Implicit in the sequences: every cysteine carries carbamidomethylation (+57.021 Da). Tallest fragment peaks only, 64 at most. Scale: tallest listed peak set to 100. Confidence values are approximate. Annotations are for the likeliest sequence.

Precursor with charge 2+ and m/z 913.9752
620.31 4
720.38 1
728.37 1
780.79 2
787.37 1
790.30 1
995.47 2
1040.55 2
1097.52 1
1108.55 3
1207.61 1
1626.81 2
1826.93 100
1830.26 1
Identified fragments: y5 at 620.31 | y9 at 1040.55 | y15 at 1626.81 | b8 at 787.37 | b10 +HA at 995.47 | b11 +L at 1108.55 | b12 +V at 1207.61 | parent at 1826.93
Proposed peptide: SLTAGDEIHALVFSPNR (prob. 90%)
Modifications: none
Calculated mass: 1825.9323 Da
Intensity explained: 93%
Bonds covered: 5 of 16
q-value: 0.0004
Species: Periconia digitata
Peptide ends: one end was not made by the enzyme
Order not fixed by the main ion series: S1-L2, T3-I8, H9-A10, F13-R17

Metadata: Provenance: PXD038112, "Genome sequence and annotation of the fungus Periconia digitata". The sample analysed here came from Periconia digitata. Sample conditions: strain: Y3 (CNCM I-4278); material: mycelium. The peptides result from digestion with trypsin. Source instrument: timsTOF Pro.